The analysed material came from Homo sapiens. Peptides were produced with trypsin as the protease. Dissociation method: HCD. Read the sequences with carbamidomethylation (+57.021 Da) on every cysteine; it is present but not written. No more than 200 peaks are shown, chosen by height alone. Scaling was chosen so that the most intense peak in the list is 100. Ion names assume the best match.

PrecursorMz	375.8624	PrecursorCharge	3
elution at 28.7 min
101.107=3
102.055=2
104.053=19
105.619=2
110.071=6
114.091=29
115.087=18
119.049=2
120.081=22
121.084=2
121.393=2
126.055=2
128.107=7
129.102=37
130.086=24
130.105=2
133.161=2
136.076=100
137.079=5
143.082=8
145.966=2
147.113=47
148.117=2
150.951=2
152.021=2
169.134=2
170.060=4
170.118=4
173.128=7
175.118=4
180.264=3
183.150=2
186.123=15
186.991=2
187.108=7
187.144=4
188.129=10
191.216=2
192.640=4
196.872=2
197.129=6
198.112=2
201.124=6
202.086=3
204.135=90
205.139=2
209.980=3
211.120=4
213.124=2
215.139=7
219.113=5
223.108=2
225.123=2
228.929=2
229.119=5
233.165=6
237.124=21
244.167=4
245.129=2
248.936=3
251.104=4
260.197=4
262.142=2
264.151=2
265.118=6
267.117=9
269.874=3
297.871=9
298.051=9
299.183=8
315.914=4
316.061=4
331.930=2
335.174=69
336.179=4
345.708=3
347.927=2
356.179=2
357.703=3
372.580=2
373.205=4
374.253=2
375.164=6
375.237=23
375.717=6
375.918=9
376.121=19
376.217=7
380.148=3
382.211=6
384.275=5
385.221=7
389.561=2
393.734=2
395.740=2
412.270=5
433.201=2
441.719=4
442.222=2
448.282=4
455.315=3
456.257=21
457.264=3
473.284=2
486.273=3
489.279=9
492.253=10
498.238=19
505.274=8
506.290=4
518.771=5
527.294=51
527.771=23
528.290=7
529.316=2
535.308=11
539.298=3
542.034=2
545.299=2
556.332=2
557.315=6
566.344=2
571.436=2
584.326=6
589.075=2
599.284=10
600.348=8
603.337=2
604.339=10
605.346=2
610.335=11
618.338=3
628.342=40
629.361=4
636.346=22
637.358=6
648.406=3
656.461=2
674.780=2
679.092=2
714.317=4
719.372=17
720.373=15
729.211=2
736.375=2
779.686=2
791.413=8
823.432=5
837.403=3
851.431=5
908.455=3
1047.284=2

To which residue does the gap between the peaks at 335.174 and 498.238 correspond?
The match is tyrosine (Y): gap 163.064, residue mass 163.063.

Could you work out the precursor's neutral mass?
1124.565 Da; that is (m/z − 1.00728) times 3.

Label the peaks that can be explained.
147.11 [y1 +K]; 204.14 [y2 +G]; 335.17 [y3 +M]; 498.24 [y4 +Y]; 599.28 [y5 +T]; 714.32 [y6 +D]; 492.25 [y8++ +RL]; 527.77 [y9++ +A]; 143.08 [b2 +AA]; 299.18 [b3 +R]; 412.27 [b4 +L]; 527.29 [b5 +D]; 264.15 [b5++]; 628.34 [b6 +T]; 791.41 [b7 +Y]; 129.10 [y1-H2O]; 130.09 [y1-NH3]; 186.12 [y2-H2O]; 187.11 [y2-NH3]; 518.77 [y9-H2O++]; 610.34 [b6-H2O]; 115.09 [a2]; 384.28 [a4]; 600.35 [a6]; 201.12 [int. LD-CO]; 229.12 [int. LD]; 237.12 [int. TY-CO]; 265.12 [int. TY]; 380.15 [int. DTY]; 385.22 [int. RLD]; 456.26 [int. ARLD]; 101.11 [K immonium]; 104.05 [M immonium]; 136.08 [Y immonium]; 130.11 [y1-H2O isotope]; 137.08 [Y immonium isotope]; 148.12 [y1 isotope]; 205.14 [y2 isotope]; 336.18 [y3 isotope]; 457.26 [int. ARLD isotope]

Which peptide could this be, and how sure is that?
AARLDTYMGK (very strong, 99%)

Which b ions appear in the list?
b2, b3, b4, b5, b6 and b7.